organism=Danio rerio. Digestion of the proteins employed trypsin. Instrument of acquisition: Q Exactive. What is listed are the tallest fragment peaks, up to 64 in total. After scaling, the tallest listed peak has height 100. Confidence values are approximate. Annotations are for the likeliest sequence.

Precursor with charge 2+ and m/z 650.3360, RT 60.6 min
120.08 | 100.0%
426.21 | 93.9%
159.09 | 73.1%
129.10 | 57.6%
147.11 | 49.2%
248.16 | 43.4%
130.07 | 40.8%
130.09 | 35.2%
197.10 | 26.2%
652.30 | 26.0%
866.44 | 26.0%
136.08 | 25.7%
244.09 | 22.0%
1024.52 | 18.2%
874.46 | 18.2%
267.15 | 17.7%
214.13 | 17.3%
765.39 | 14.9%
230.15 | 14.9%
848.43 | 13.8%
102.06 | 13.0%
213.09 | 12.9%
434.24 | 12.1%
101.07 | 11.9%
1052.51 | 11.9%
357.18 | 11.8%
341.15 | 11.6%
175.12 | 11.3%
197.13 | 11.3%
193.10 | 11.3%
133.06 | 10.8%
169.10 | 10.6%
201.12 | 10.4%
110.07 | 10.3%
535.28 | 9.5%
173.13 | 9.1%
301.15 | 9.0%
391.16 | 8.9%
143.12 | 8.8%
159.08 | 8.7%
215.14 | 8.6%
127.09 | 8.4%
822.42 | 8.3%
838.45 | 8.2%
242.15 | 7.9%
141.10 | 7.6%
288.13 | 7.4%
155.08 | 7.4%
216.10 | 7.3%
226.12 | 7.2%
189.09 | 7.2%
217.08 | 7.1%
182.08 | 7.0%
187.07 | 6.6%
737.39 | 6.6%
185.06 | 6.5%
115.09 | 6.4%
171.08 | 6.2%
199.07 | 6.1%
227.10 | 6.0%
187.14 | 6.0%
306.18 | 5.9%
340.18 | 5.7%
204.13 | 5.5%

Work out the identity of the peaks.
{"147.11": "y1 +K", "248.16": "y2 +T", "434.24": "y3 +W", "535.28": "y4 +T", "874.46": "y7 +PEI", "214.13": "b2 +GR", "426.21": "b4 +PD", "652.30": "b6 +PE", "765.39": "b7 +I", "866.44": "b8 +T", "1052.51": "b9 +W", "129.10": "y1-H2O", "130.09": "y1-NH3", "230.15": "y2-H2O", "197.10": "b2-NH3", "848.43": "b8-H2O", "737.39": "a7", "838.45": "a8", "1024.52": "a9", "187.14": "internal IT-CO", "197.13": "internal IT-H2O", "213.09": "internal PD", "215.14": "internal IT", "227.10": "internal PE", "288.13": "internal TW", "340.18": "internal PEI", "102.06": "E immonium", "159.09": "W immonium"}

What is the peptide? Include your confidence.
- GRPDPEITWTK (0.99)

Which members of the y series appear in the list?
y1, y2, y3, y4 and y7.

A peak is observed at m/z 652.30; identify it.
That's b6 at m/z 652.30, in other words the first 6 residues (GRPDPE), charge 1+.

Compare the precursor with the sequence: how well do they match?
Taking 650.3382 as the calculated m/z, the error equals -3.4 ppm.